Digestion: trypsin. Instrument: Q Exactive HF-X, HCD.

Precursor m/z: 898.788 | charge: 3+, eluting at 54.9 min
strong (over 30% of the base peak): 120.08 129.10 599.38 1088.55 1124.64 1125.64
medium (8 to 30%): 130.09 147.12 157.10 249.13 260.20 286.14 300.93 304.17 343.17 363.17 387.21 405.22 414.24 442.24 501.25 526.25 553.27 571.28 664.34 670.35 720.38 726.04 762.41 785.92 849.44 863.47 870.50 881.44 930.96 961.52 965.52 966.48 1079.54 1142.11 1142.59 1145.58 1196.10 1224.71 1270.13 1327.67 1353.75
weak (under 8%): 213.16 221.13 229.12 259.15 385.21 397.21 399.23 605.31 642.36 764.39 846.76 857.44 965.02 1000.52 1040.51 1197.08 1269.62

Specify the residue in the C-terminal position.
Lysine, K.

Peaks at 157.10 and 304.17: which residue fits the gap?
The two peaks differ by 147.07; this matches phenylalanine (F), residue mass 147.07.

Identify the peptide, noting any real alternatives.
GVFTNPFAFEKEPTEHTPEEFLK - 0.99

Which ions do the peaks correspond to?
- imm F, 120.08
- a2, 129.10
- y1-NH3, 130.09
- y1, 147.12
- b2, 157.10
- internal FT-CO, 221.13
- internal FT, 249.13
- y2, 260.20
- b3, 304.17
- internal FTN, 363.17
- b4-H2O, 387.21
- b4, 405.22
- b5-H2O, 501.25
- y11^2, 664.34
- y6, 762.41
- y21^3, 846.76
- y14^2, 857.44
- y7, 863.47
- y15^2, 930.96
- y16^2, 966.48
- y8, 1000.52
- y18-H2O^2, 1079.54
- y18^2, 1088.55
- y19^2, 1145.58
- y20^2, 1196.10
- y11, 1327.67